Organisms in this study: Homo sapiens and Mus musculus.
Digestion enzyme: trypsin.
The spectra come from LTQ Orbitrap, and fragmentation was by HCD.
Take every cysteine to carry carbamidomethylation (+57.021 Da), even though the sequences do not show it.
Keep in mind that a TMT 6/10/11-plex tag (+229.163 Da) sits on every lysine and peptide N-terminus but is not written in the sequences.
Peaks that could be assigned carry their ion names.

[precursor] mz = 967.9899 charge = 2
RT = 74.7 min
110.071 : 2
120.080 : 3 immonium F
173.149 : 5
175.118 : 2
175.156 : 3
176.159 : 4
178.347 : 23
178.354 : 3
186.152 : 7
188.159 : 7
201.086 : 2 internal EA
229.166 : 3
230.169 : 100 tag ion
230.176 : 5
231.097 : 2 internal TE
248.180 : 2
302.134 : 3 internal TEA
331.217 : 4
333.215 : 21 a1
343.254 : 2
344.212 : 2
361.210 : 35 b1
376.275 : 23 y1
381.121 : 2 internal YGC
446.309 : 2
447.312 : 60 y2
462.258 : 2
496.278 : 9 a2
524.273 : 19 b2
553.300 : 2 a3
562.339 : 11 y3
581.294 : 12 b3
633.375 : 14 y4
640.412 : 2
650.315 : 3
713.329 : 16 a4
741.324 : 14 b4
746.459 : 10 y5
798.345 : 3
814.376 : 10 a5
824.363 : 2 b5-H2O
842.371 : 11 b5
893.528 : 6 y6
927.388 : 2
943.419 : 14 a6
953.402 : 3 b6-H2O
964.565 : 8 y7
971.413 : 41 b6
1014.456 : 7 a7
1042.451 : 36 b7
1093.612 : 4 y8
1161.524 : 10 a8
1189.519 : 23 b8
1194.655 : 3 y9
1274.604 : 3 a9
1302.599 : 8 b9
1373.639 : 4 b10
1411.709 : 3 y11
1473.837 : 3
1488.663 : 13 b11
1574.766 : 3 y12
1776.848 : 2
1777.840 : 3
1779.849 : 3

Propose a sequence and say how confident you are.
MYGCTEAFLADAK
How sure: 99%

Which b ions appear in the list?
b1, b2, b3, b4, b5, b6, b7, b8, b9, b10 and b11.

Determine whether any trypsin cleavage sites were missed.
None.

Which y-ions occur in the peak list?
y1, y2, y3, y4, y5, y6, y7, y8, y9, y11 and y12.